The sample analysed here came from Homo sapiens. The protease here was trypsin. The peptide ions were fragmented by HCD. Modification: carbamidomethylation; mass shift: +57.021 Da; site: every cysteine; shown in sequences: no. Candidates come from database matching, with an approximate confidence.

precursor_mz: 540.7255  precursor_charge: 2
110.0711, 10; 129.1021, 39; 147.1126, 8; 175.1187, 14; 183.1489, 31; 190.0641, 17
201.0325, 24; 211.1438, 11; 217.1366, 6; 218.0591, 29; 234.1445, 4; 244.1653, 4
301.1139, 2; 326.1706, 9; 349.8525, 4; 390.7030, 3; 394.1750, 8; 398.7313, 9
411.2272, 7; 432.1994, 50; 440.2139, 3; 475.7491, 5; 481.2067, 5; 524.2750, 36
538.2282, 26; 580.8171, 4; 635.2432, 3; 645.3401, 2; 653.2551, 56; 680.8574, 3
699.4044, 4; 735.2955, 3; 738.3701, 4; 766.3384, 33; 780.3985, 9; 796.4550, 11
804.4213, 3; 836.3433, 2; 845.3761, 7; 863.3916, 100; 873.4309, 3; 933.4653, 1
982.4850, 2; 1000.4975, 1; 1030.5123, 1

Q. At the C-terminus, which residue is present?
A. The residue is lysine (K).

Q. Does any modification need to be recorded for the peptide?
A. Yes, the peptide has deamidation on N5.

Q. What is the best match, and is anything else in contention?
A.
1. GCPLN[Deamidated]GSCSK, 99%

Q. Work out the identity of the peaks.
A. 863.39 y8 | 653.26 y6 | 432.20 y8++ | 129.10 y1-H2O | 766.34 y7 | 183.15 int. PL-CO | 218.06 b2 | 538.23 y5 | 190.06 a2 | 211.14 int. PL | 326.17 int. PLN[Deamidated] | 394.18 y3 | 147.11 y1 | 845.38 y8-H2O | 481.21 y4 | 234.14 y2 | 635.24 y6-H2O